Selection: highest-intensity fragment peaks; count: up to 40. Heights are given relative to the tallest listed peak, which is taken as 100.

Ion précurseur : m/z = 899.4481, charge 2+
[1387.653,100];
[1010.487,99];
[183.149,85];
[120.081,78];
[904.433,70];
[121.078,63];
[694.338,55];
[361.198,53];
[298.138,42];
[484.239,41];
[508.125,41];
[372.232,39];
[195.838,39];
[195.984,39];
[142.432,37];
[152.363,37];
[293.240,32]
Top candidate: AEPLPTGDLPPSFDWR
Certainty: 0.90
Modified residues: none | Calculated monoisotopic mass: 1796.8733 Da | Precursor error: +4.6 ppm | Intensity explained: 46% | Bond coverage: 4 of 15 | Protein: Uncharacterized protein (LOC112280288, A9TTL3) | Location: 131-146 | Taxon: Physcomitrium patens | Stretches of unproven order: A1-P3, P5-L9, P10-D14, W15-R16
Marked peaks: 361.198 y2+, 904.433 y7+, 1387.653 y12+, 694.338 y12++, 298.138 b3+, 484.239 PTGDL internal, 120.081 immonium F

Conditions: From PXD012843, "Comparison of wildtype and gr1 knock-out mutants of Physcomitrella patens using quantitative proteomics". The material is from Physcomitrium patens. Sample details: material: protonema; treatment: low light; mixed genotypes: wild type background (plastid roGFP2 sensor line) and gr1 knockout. Digestion protease: trypsin. Fragmentation: HCD; instrument: Q Exactive.